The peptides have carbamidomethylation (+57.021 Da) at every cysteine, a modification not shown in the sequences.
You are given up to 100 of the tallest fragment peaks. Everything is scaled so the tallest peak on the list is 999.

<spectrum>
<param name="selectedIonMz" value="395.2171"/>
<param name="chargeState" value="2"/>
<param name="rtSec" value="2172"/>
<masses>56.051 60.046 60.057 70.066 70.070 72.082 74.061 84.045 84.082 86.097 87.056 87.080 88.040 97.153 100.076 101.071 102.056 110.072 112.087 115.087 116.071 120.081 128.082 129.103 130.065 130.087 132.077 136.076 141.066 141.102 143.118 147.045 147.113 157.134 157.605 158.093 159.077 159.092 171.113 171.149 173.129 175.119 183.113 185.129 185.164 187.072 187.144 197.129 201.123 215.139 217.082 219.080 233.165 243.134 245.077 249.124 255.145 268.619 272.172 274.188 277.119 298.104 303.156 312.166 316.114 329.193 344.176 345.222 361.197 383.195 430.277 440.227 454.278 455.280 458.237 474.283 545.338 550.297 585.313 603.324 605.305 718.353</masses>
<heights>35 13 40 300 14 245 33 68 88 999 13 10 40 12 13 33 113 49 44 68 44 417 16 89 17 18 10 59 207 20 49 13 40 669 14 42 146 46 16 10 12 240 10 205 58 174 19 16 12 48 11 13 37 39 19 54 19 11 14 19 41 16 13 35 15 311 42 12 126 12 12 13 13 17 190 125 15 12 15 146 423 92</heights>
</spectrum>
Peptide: ALFEGPR - 98%
PTMs: none | Formula: C36H56N10O10 | Monoisotopic mass: 788.4181 Da | Share of listed intensity explained: 66% | Bonds covered: 5 of 6 | From protein: Transcriptional regulator, TetR family (Pden_0668, A1AZT6) | Position in protein: 106-112 | Measured neutral mass: 788.420 Da | Order not shown by the fragments: A1-L2
Peak assignments: P immonium at 70.066; E-H2O immonium at 84.045; L/I immonium at 86.097; E immonium at 102.056; R-NH3 immonium at 112.087; F immonium at 120.081; a2 at 157.134; y1-NH3 at 158.093; int(EG-CO) at 159.077; y1 at 175.119; b2 at 185.129; int(EG) at 187.072; int(FE-CO) at 249.124; y2-NH3 at 255.145; y2 at 272.172; int(FE) at 277.119; y5++ at 303.156; y3-NH3 at 312.166; y3 at 329.193; y4-H2O at 440.227; y4 at 458.237; y5 at 605.305

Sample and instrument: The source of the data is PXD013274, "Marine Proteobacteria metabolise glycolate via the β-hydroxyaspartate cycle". Organism of origin: Paracoccus denitrificans PD1222. Sample details: strain: PD1222; material: cells; time: mid-exponential phase; extract: SDS lysate, tryptic peptides (SP3). Proteins were subjected to digestion with trypsin. Which instrument? Q Exactive.